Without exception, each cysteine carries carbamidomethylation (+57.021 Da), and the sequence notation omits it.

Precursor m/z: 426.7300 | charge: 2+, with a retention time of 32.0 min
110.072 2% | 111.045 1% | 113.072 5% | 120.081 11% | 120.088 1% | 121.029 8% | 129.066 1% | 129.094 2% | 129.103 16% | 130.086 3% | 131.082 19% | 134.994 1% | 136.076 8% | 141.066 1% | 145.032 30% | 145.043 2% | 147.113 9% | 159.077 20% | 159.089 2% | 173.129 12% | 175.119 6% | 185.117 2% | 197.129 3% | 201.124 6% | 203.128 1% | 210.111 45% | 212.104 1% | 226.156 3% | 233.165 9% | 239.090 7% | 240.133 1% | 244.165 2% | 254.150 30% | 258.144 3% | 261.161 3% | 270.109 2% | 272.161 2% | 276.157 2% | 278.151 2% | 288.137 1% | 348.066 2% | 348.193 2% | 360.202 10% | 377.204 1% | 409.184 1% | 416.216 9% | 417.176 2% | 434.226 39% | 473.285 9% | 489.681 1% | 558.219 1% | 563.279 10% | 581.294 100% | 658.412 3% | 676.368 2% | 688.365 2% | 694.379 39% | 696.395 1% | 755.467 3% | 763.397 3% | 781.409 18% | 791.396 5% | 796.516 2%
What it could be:
1) ASIFGTEK - 99%
Monoisotopic mass: 851.4389 Da
Precursor mass error: +7.7 ppm
Share of listed intensity explained: 67%
Cleavages seen: 7 of 7
Measured neutral mass: 851.445 Da
Assigned peaks: 581.294 = y5; 434.226 = y4; 694.379 = y6; 254.150 = b3-H2O; 159.077 = b2; 131.082 = a2; 781.409 = y7; 129.103 = y1-H2O; 173.129 = internal SI-CO; 120.081 = Imm-F; 563.279 = y5-H2O; 147.113 = y1; 416.216 = y4-H2O; 233.165 = internal IF-CO; 201.124 = internal SI; 130.086 = y1-NH3; 258.144 = y2-H2O; 763.397 = y7-H2O; 261.161 = internal IF; 272.161 = b3; 244.165 = a3; 276.157 = y2; 676.368 = y6-H2O; 348.193 = internal SIF; 377.204 = y3; 141.066 = b2-H2O

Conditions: This sample is of Homo sapiens origin. How were the ions fragmented? By HCD.